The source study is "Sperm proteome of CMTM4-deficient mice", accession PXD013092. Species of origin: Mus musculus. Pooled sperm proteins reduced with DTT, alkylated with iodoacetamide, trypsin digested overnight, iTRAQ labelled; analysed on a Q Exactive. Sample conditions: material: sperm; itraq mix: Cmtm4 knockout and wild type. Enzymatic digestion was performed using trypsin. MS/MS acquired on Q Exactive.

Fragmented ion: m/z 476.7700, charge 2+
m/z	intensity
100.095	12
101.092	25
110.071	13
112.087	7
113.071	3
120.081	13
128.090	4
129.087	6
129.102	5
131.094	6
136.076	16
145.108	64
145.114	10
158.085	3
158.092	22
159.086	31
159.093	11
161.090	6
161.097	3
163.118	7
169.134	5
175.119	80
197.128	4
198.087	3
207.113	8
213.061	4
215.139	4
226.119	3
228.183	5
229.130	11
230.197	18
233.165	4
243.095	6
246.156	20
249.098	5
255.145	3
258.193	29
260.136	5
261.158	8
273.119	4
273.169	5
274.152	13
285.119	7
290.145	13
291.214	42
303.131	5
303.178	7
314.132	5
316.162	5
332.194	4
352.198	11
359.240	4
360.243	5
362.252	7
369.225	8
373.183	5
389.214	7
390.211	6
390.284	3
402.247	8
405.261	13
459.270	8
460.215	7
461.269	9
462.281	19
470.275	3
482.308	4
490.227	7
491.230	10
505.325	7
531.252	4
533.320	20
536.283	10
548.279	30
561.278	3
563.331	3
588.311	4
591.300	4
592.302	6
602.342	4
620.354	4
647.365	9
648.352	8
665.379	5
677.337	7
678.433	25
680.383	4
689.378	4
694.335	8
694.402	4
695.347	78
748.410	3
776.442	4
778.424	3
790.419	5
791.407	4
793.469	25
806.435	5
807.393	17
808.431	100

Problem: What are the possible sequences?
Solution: (itraq4)-LFASGSAR, 98%

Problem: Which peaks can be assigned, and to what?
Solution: imm(R-NH3) (112.09), imm(F) (120.08), cleaved tag (145.11), y1-NH3 (158.09), y1 (175.12), y2-NH3 (229.13), a1 (230.20), y2 (246.16), b1 (258.19), internal-ASGS (303.13), y3-NH3 (316.16), y4-NH3 (373.18), y4 (390.21), b2 (405.26), y5-NH3 (460.22), y6-NH3 (531.25), y6 (548.28), b4 (563.33), b5-H2O (602.34), b5 (620.35), y7-H2O (677.34), b6-H2O (689.38), y7 (695.35), b7 (778.42)

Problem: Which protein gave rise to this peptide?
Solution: Beta-galactosidase-1-like protein 3 (Glb1l3, A2RSQ1), residues 364 to 371.